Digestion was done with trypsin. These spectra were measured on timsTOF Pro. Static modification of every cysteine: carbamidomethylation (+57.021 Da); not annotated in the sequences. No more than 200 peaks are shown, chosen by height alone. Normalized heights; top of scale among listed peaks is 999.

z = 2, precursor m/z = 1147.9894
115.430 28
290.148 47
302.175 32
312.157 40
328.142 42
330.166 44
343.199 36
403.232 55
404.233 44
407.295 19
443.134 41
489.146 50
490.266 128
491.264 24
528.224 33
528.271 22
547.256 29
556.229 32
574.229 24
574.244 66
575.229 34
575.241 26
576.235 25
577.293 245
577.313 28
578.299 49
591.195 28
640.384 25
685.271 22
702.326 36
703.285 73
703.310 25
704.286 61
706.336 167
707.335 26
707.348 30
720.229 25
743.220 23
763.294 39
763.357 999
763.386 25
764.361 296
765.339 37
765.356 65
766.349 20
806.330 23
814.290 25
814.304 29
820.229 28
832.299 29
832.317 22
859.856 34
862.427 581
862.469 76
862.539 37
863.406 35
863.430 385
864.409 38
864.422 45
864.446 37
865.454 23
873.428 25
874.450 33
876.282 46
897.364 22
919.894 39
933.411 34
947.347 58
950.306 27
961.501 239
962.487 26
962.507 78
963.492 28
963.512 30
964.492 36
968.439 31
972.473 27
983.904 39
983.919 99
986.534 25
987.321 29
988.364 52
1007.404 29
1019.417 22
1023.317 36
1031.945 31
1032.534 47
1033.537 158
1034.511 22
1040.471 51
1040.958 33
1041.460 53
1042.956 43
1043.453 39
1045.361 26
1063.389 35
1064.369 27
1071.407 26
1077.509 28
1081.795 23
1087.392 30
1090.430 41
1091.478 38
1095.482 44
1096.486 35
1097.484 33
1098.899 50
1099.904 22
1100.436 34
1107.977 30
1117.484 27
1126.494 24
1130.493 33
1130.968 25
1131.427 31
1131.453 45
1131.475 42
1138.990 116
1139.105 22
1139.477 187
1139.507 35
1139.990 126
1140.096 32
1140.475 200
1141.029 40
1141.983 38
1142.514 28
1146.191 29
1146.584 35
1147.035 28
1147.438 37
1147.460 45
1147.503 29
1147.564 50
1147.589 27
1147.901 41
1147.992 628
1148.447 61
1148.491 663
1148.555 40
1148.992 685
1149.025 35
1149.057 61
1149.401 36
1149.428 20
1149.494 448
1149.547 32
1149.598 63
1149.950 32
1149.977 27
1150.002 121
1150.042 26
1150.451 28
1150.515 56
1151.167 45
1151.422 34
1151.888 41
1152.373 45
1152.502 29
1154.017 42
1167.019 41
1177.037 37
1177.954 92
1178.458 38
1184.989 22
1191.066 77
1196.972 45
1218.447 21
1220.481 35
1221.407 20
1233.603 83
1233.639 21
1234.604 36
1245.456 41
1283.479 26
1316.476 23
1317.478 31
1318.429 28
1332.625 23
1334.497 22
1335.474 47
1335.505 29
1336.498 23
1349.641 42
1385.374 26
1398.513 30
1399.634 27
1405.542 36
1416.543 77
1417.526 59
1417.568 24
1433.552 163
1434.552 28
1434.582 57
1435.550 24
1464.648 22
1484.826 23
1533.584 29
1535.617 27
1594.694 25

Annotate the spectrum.
763.357 (y(7)); 1148.992 (precursor 2+ iso2); 1148.491 (precursor 2+ iso1); 1147.992 (precursor 2+); 862.427 (y(8)); 764.361 (y(7) iso1); 577.293 (y(5)); 961.501 (y(9)); 1139.477 (precursor-NH3 2+); 706.336 (y(6)); 1433.552 (b(13)); 490.266 (y(4)); 1138.990 (precursor-H2O 2+); 1233.603 (y(12)); 962.507 (y(9) iso1); 1416.543 (b(13)-NH3); 703.285 (b(6)); 574.244 (b(5)); 704.286 (b(6) iso1); 947.347 (b(8)); 403.232 (y(3)); 489.146 (internal-DEED); 578.299 (y(5) iso1); 290.148 (y(2)); 1032.534 (y(10)); 330.166 (b(3)); 1245.456 (b(11)-H2O); 312.157 (b(3)-H2O); 1234.604 (y(12) iso1); 302.175 (a(3)); 556.229 (b(5)-H2O); 1317.478 (b(12)-NH3); 963.512 (y(9) iso2); 814.304 (b(7)-H2O); 1335.505 (b(12) iso1); 1434.552 (b(13) iso1); 707.335 (y(6) iso1); 1435.550 (b(13) iso2); 1316.476 (b(12)-H2O); 1336.498 (b(12) iso2); 685.271 (b(6)-H2O); 832.317 (b(7)); 1334.497 (b(12))

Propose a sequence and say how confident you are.
DTIEDEEDDSNAVVGESSLDR - near certain

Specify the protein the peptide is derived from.
IPO4/5-like TPR repeats domain-containing protein (JYZ213_LOCUS26809, A0A814W2M3, Adineta steineri), residues 385 to 405; the same sequence is also encoded elsewhere (other genes: 10).